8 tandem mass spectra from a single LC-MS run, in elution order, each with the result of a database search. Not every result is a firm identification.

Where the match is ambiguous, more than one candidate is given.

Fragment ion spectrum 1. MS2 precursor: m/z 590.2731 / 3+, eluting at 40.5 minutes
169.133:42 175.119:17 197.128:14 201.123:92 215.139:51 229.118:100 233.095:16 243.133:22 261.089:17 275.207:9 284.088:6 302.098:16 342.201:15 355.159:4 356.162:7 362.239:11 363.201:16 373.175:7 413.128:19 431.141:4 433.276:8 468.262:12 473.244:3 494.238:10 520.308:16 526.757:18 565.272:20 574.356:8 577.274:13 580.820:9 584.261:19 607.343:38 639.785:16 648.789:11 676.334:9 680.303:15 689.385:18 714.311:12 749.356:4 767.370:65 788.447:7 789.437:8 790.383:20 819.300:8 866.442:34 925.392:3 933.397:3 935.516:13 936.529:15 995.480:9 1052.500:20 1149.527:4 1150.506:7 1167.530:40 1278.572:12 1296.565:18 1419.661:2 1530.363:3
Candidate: VELMEN[+0.9840]GEVC[+57.0215]SSASKK (very strong, 99%)
Modified residues: deamidation on N6 and carbamidomethylation on C10 | Monoisotopic mass: 1767.8019 Da | Backbone bonds with an ion: 13 of 15 | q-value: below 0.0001 | Residues whose order the peaks leave open: V1-E2
Marked peaks:
201.123	a2+
215.139	int(EL-CO)
229.118	b2+
233.095	int(ME-CO)
243.133	int(EL)
261.089	int(ME)
275.207	y2+
284.088	int(EN[+0.9840]G-H2O)
302.098	int(EN[+0.9840]G)
342.201	b3+
362.239	y3+
431.141	int(EN[+0.9840]GE)
433.276	y4+
473.244	b4+
520.308	y5+
526.757	y10++
584.261	y11++
607.343	y6+
639.785	y12-H2O++
648.789	y12++
714.311	y13++
749.356	y7-H2O+
767.370	y7+
866.442	y8+
995.480	y9+
1052.500	y10+
1149.527	y11-H2O+
1150.506	y11-NH3+
1167.530	y11+
1278.572	y12-H2O+
1296.565	y12+

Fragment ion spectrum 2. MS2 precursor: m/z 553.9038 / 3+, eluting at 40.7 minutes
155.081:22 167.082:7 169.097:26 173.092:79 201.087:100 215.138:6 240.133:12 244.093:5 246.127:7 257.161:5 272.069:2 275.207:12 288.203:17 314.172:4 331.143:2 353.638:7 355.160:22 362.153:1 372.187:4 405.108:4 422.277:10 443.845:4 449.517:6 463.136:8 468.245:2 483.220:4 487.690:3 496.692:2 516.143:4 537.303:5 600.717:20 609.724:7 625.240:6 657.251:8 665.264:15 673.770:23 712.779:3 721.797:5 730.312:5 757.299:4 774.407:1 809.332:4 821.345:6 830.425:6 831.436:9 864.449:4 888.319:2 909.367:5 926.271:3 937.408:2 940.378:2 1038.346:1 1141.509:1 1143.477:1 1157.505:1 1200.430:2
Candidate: AELPAADQC[+57.0215]EDFKK plus a calcium ion in place of two protons (+37.947 Da), site not determined (strong, 90%)
Marked peaks:
169.097	int(PA)
173.092	a2+
201.087	b2+
240.133	int(PAA)
244.093	int(DQ)
275.207	y2+
314.172	b3+
355.160	int(PAAD)
422.277	y3+
449.517	y11+++
483.220	int(PAADQ)
487.690	y7-H2O++
496.692	y7++
537.303	y4+
625.240	y10++
673.770	y11++
721.797	y12-NH3++
730.312	y12++
757.299	b13++

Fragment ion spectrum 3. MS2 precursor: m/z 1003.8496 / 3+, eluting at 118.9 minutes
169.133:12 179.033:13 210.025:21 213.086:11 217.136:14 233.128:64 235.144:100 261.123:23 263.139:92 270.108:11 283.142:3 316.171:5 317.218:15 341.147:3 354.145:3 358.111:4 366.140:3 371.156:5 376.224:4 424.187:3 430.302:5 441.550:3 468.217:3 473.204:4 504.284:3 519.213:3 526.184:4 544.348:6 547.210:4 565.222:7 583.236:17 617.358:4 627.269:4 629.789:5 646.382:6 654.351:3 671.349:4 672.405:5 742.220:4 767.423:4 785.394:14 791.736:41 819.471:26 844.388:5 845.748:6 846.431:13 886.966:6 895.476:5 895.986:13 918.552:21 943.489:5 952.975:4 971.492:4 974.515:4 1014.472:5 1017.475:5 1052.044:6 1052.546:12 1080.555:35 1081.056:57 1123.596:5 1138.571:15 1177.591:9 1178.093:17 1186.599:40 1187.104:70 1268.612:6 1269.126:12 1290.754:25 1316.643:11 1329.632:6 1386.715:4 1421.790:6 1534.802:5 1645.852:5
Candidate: YVIPYPDGPTDQQNEPFKVFQNLGLK isolated at M+2 (strong, 90%); else YVIPYPDGPTDQQN[+0.9840]EPFKVFQNLGLK isolated at M+1 (very weak, 5%)
Modified residues: none | Monoisotopic mass: 3006.5127 Da | Backbone bonds with an ion: 14 of 25 | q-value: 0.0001 | Residues whose order the peaks leave open: Y1-V2, P4-Y5, P6-D7, P9-D11, N14-E15, P16-K18, G24-K26
Marked peaks, taking the likeliest candidate:
213.086	int(PD)
233.128	int(PY-CO)
235.144	a2+
261.123	int(PY)
263.139	b2+
270.108	int(PDG)
317.218	y3+
341.147	int(NEP)
371.156	int(DGPT)
376.224	b3+
430.302	y4+
473.204	int(PYPD)
544.348	y5+
583.236	int(PDGPTD)
672.405	y6+
767.423	y13++
819.471	y7+
886.966	y15-NH3++
895.476	y15++
918.552	y8+
1052.044	y18++
1052.546	y18++ M+1
1080.555	y19++
1081.056	y19++ M+1
1177.591	y21-H2O++
1178.093	y21-NH3++
1186.599	y21++
1187.104	y21++ M+1
1290.754	y11+
1316.643	y23++

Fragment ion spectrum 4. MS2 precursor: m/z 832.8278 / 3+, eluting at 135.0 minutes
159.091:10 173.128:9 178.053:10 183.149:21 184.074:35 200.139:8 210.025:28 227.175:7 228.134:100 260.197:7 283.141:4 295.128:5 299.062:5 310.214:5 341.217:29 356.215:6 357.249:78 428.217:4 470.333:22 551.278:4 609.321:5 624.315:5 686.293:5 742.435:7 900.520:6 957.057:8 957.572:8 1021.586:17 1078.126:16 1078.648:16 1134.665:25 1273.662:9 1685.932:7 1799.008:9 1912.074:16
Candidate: VQLLELPYRGEGITMVLILPLK isolated at M+1 (strong, 90%)
Modified residues: none | Monoisotopic mass: 2494.4597 Da | Backbone bonds with an ion: 8 of 21 | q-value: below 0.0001 | Residues whose order the peaks leave open: V1-Q2, P7-I18, L21-K22
Marked peaks:
200.139	a2+
227.175	int(LL)
228.134	b2+
260.197	y2+
341.217	b3+
356.215	int(LLE)
357.249	y3+
470.333	y4+
900.520	y16++
957.057	y17++
1021.586	y18++
1078.126	y19++
1134.665	y20++

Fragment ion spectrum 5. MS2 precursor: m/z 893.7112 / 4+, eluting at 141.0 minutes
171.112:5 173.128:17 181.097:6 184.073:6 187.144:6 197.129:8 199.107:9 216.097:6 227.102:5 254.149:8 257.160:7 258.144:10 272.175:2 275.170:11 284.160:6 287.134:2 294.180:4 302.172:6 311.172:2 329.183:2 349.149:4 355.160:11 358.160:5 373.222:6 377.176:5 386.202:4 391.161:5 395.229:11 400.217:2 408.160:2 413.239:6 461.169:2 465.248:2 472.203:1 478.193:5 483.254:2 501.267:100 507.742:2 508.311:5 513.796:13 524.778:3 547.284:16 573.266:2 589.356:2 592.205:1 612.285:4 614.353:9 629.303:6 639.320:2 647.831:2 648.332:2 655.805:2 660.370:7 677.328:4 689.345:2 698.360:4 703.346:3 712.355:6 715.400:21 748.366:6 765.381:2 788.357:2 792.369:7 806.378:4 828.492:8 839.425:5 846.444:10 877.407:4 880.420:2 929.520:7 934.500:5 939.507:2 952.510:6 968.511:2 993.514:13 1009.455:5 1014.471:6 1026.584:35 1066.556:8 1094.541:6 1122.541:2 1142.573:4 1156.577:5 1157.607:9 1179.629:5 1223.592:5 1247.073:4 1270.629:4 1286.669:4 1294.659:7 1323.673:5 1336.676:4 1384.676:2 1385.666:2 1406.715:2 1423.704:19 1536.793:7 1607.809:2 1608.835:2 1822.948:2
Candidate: SITIGEHTINLDEIASQISNFEMPTITIPEQK isolated at M+2 (very strong, 98%)
Modified residues: none | Monoisotopic mass: 3568.7971 Da | Backbone bonds with an ion: 20 of 31 | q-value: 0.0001 | Residues whose order the peaks leave open: S1-T3, I4-T8, S16-Q17, S19-F21, P29-E30, Q31-K32
Marked peaks:
171.112	int(IG)
173.128	a2+
181.097	int(PT-H2O)
199.107	int(PT)
216.097	int(SQ)
227.102	int(PE)
257.160	y2-H2O+
258.144	y2-NH3+
275.170	y2+
284.160	b3-H2O+
287.134	int(ASQ)
302.172	b3+
311.172	int(TIN-H2O)
329.183	int(TIN)
349.149	int(SNF)
355.160	int(PEQ)
358.160	int(LDE)
386.202	y3-H2O+
391.161	int(NFE)
400.217	int(IASQ)
408.160	int(FEM)
413.239	int(PTIT)
472.203	int(NLDE)
478.193	int(SNFE)
483.254	y4-H2O+
501.267	y4+
513.796	y9++
524.778	b10-H2O++
614.353	y5+
639.320	b12-NH3++
647.831	b12++
648.332	b12++ M+1
698.360	y6-NH3+
703.346	b13-H2O++
712.355	b13++
715.400	y6+
765.381	y13-H2O++
828.492	y7+
839.425	b8+
929.520	y8+
934.500	b9-H2O+
952.510	b9+
968.511	b18++
1026.584	y9+
1066.556	b10+
1142.573	b21++
1157.607	y10+
1179.629	b11+
1286.669	y11+
1294.659	b12+
1423.704	b13+
1536.793	b14+
1607.809	b15+
1822.948	b17+

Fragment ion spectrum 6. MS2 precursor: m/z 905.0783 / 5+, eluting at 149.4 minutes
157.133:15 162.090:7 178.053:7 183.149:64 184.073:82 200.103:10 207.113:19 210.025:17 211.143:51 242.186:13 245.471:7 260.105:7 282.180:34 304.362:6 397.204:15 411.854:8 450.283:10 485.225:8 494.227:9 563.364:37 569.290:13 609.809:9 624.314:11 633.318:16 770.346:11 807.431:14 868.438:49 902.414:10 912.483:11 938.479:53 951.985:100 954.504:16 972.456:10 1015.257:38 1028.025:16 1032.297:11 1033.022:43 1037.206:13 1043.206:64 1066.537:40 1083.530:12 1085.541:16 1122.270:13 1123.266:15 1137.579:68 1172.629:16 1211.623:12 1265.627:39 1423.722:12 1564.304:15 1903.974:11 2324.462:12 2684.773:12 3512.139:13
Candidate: LAPLADNMQAQLKPLAENMQAQ[+0.9840]LKPLVDNVQAQMEDLFRK (weak, 50%); else LAPLADNMQAQLKPLAEN[+0.9840]MQAQLKPLVDNVQAQMEDLFRK (very weak, 15%); else LAPLADNMQAQLKPLAENMQAQLKPLVDNVQAQMEDLFRK isolated at M+1 (very weak, 10%); else LAPLADNMQAQLKPLAENMQAQLKPLVDN[+0.9840]VQAQMEDLFRK (very weak, 5%)
Marked peaks, taking the likeliest candidate:
157.133	a2+
183.149	int(PL-CO)
200.103	int(QA)
211.143	int(PL)
242.186	int(LK)
260.105	int(MQ)
282.180	b3+
450.283	y3+
563.364	y4+
569.290	y9++
624.314	y10-H2O++
633.318	y10++
807.431	y6+
868.438	y22+++
938.479	y7+
951.985	y16++
1043.206	y27+++
1066.537	y8+
1137.579	y9+
1172.629	y20++
1265.627	y10+
1423.722	y24++
1564.304	y27++

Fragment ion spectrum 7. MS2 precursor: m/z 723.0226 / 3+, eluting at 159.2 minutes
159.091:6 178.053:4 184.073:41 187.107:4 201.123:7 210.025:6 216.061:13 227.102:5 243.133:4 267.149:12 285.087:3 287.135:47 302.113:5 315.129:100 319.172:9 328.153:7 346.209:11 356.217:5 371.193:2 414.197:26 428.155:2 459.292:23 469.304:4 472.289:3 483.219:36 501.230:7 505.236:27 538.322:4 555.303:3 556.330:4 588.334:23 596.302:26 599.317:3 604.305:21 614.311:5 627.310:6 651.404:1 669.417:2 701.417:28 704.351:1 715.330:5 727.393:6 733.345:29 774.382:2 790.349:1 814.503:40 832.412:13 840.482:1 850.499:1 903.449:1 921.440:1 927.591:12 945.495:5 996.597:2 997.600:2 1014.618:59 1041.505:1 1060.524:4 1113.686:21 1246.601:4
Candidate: FFPETWIWDLVEVGESGR (strong, 90%)
Modified residues: none | Monoisotopic mass: 2166.0422 Da | Backbone bonds with an ion: 8 of 17 | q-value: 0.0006 | Specificity: one end was not made by the enzyme | Residues whose order the peaks leave open: F1-I7, G14-E15, S16-R18
Marked peaks:
159.091	immonium W
267.149	a2+
319.172	y3+
505.236	y5+
604.305	y6+
715.330	y7-H2O+
733.345	y7+
790.349	b6-H2O+
832.412	y8+
921.440	b7+
945.495	y9+
1060.524	y10+
1246.601	y11+

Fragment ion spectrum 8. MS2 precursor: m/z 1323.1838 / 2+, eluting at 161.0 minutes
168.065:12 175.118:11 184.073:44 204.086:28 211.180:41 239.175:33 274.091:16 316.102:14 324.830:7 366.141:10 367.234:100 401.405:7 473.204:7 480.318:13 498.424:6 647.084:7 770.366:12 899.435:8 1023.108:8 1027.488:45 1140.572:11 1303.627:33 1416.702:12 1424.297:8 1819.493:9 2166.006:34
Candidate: [+26.0157]-LVQLPTTTDSFLYLGAEYMSTIR (weak, 40%)
Marked peaks:
175.118	y1+
211.180	a2+
239.175	b2+
367.234	b3+
480.318	b4+
899.435	y7+
1027.488	y9+
1140.572	y10+
1303.627	y11+
1416.702	y12+

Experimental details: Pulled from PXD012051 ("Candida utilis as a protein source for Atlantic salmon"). Organism of origin: Salmo salar. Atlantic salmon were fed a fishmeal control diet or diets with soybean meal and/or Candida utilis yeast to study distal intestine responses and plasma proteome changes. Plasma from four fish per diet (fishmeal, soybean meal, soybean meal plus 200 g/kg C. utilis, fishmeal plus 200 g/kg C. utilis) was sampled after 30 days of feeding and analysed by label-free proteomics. Peptides were generated by digestion with trypsin. The peptides were measured on Q Exactive.